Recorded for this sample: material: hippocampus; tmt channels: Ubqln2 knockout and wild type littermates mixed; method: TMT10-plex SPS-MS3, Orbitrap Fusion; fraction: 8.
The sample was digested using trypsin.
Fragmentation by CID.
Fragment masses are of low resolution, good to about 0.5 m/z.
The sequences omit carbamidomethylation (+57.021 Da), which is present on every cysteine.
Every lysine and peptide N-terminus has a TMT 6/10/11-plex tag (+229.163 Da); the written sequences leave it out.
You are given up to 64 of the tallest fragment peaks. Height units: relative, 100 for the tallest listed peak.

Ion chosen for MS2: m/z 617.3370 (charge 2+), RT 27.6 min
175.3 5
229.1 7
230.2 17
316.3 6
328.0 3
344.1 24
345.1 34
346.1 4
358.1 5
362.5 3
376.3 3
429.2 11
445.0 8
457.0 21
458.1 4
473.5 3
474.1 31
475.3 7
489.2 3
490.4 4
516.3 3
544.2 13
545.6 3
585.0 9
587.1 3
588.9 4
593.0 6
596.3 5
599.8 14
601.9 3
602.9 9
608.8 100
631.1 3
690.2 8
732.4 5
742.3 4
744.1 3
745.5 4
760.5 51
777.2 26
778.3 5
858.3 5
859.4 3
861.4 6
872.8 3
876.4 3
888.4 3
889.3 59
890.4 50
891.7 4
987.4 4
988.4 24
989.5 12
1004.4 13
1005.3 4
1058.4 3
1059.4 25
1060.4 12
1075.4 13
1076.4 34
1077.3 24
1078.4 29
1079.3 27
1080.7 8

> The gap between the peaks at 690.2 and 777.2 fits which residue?
Spacing 87.0 -> serine (S), residue mass 87.0.

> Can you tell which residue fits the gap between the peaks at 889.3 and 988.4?
Gap of 99.1 observed, consistent with residue mass 99.1 for valine (V).

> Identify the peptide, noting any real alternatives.
* NLSSEEVAR, probability 0.99

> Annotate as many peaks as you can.
328.0 → y3-NH3
344.1 → b1
345.1 → y3
429.2 → a2
457.0 → b2 or y4-NH3
474.1 → y4
475.3 → y4 13C
516.3 → a3
544.2 → b3
631.1 → b4
690.2 → y6
742.3 → b5-H2O
777.2 → y7
778.3 → y7 13C
889.3 → b6
890.4 → y8
988.4 → b7
989.5 → b7 13C
1059.4 → b8
1060.4 → b8 13C